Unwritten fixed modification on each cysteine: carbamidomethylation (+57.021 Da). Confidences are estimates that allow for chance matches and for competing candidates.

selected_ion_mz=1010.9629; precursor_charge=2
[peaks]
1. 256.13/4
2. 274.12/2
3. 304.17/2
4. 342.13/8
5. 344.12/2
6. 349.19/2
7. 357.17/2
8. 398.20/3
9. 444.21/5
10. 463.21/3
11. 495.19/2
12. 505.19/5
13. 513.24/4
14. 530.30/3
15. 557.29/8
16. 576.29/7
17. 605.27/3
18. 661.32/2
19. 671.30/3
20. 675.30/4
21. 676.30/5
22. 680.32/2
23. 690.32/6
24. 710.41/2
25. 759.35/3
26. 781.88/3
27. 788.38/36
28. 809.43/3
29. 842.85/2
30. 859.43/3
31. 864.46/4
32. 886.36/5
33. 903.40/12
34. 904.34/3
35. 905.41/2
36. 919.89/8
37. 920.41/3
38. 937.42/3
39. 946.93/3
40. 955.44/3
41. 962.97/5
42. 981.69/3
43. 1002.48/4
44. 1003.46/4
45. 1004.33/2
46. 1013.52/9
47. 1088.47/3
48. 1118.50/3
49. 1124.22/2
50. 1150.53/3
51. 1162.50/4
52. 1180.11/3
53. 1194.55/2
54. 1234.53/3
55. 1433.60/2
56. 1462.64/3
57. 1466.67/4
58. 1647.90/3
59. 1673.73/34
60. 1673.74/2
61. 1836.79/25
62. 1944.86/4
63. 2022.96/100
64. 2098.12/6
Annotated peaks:
- 463.21: y3 +CQR
- 576.29: y4 +I
- 903.40: y7 +DPD
- 1002.48: y8 +V
- 1162.50: y9 +C
- 1673.73: y14
- 1836.79: y15 +Y
- 788.38: b7
- 859.43: b8 +A
- 1118.50: b10 +CV
- 886.36: y7-NH3
- 671.30: b6-H2O
- 342.13: int PDE
Proposed sequence: ALYPDEVACVDPDICQR - 99%
Mods: only the fixed ones
Intensity explained: 35%
Bonds covered: 8 of 16
Species: Mus musculus

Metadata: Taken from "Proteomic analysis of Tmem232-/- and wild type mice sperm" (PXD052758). Source organism: Mus musculus. The digesting enzyme was trypsin. Recorded on timsTOF Pro. Fragment m/z values are singly charged equivalents where a charge could be assigned, and as recorded otherwise.